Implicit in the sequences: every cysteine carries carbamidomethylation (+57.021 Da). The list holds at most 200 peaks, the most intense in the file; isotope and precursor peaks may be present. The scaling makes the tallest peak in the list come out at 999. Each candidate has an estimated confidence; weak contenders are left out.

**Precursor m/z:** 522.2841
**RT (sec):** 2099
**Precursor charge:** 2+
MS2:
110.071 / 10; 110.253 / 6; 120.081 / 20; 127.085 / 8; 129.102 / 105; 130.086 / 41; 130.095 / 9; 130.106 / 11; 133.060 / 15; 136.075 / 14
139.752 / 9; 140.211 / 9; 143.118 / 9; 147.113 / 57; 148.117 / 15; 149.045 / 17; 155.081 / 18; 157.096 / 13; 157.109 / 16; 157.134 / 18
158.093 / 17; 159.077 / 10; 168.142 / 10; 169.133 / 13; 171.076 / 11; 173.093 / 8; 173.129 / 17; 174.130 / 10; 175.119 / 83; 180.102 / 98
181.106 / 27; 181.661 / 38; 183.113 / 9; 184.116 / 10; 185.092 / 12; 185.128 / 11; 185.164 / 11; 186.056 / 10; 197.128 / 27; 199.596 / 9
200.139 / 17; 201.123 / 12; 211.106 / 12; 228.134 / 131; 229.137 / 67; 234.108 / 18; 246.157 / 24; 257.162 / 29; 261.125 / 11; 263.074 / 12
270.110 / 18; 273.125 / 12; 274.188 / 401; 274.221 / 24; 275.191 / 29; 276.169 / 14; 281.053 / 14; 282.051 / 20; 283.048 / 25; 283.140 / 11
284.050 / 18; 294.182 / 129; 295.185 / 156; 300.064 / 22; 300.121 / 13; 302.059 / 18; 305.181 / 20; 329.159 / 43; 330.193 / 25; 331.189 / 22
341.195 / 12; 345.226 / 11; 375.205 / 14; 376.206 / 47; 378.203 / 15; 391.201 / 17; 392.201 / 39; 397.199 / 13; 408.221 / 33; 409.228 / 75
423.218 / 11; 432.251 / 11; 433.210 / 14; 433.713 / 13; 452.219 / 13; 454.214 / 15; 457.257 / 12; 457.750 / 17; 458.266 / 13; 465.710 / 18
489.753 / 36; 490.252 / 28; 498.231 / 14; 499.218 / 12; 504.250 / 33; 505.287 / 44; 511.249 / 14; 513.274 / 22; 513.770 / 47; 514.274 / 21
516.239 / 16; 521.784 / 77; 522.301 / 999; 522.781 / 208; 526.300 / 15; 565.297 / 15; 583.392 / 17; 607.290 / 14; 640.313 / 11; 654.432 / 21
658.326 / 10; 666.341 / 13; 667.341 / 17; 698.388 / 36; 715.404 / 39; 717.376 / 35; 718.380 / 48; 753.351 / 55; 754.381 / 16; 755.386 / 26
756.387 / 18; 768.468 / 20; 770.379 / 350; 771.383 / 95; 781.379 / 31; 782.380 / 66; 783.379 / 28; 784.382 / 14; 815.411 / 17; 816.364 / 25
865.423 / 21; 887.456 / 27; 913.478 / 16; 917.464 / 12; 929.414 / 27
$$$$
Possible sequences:
- RGDALAADVR, 0.98
Molecular formula: C42H74N16O15 | Theoretical neutral mass: 1042.5520 Da | Mass error: +1.6 ppm | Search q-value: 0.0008 | Source protein: Medium/long-chain-fatty-acid--CoA ligase FadD17 (fadD1, P72007) | Organism: Mycobacterium tuberculosis | Neutral mass: 1042.554 Da
Peak annotations:
157.109,y1-H2O
158.093,y1-NH3
175.119,y1
257.162,y2-NH3
274.188,y2
275.191,y2 M+1
329.159,b3
513.274,b5
513.770,prec-NH3²⁺
514.274,prec-NH3²⁺ M+1
698.388,y7-NH3
715.404,y7
753.351,b8-NH3
770.379,b8
771.383,b8 M+1
887.456,y9
Apparently also in the isolation window: LM(+15.99)DTIM(+15.99)SAK, 2+, precursor 521.25. Ions: y1 147.113, b2 261.125, y3 305.181, y4 452.219, y5 565.297, y7 781.379

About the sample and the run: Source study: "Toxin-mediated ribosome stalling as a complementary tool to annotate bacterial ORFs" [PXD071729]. Species sampled: Mycobacterium tuberculosis H37Rv. The peptides result from digestion with trypsin. Measurements were performed with Orbitrap Eclipse as the instrument.